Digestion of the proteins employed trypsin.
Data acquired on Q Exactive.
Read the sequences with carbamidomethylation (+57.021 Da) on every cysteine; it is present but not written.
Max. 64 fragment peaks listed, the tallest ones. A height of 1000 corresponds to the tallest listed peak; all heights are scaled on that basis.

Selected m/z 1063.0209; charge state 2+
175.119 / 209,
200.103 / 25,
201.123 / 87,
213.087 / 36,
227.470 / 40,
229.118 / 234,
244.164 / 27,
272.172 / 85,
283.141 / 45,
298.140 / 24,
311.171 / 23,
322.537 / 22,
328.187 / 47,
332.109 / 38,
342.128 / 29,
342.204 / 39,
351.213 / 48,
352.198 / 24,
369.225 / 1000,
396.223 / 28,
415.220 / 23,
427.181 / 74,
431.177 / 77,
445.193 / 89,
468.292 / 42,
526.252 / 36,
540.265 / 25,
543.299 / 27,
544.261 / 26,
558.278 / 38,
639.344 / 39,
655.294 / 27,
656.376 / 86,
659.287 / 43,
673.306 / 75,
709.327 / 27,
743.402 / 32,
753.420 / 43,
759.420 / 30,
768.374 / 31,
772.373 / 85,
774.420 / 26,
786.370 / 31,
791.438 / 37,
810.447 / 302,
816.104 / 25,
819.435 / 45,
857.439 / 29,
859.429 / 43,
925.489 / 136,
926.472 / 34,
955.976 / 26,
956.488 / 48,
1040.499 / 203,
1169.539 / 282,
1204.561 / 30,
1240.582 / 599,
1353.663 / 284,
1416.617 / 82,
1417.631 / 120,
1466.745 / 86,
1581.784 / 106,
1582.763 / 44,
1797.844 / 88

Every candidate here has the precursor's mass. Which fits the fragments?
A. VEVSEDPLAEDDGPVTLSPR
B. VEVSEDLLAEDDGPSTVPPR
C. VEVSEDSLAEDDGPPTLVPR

The answer is B.

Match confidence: 99%
Labelled peaks: 175.119: y1 +R | 272.172: y2 +P | 369.225: y3 +P | 468.292: y4 +V | 656.376: y6 +ST | 753.420: y7 +P | 810.447: y8 +G | 1040.499: y10 +DD | 1169.539: y11 +E | 1240.582: y12 +A | 1353.663: y13 +L | 1466.745: y14 +L | 1581.784: y15 +D | 1797.844: y17 +SE | 229.118: b2 +VE | 328.187: b3 +V | 415.220: b4 +S | 544.261: b5 +E | 659.287: b6 +D | 772.373: b7 +L | 956.488: b9 +LA | 351.213: y3-H2O | 352.198: y3-NH3 | 639.344: y6-NH3 | 526.252: b5-H2O | 201.123: a2 | 332.109: SED internal | 342.204: DLL internal | 431.177: VSED internal | 445.193: EVSE internal